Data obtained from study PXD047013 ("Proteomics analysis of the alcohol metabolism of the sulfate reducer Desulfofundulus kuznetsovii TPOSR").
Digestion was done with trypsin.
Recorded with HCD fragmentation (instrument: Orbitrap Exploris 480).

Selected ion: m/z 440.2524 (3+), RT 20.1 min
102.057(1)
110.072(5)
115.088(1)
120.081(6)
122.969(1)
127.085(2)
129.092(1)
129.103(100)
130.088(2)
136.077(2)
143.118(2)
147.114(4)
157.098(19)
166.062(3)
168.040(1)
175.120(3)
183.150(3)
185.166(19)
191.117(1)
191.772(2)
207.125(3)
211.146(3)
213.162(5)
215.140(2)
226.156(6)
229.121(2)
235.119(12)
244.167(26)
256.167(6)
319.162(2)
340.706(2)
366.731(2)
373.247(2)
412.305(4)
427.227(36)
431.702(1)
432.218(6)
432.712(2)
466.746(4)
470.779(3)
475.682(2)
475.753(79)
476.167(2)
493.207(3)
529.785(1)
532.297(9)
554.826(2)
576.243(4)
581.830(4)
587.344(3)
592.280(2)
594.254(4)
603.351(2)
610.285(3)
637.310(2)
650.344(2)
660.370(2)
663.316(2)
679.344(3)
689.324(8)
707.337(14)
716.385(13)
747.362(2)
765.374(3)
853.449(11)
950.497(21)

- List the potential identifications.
  GVVLPHEETLPK
Match probability: 99%
Other contenders: none in contention

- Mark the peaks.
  {"102.057": "E immonium", "110.072": "H immonium", "129.103": "a2", "130.088": "y1-NH3", "147.114": "y1", "157.098": "b2", "183.150": "LP-CO internal", "185.166": "VL-CO internal", "207.125": "PH-CO internal", "211.146": "LP internal", "213.162": "VL internal", "215.140": "TL internal", "226.156": "y2-H2O", "235.119": "PH internal", "244.167": "y2", "256.167": "b3", "427.227": "y7^2", "466.746": "y8-H2O^2", "475.753": "y8^2", "493.207": "PHEE internal", "532.297": "y9^2", "581.830": "y10^2", "587.344": "y5", "594.254": "PHEET internal", "707.337": "PHEETL internal", "716.385": "y6", "853.449": "y7", "950.497": "y8"}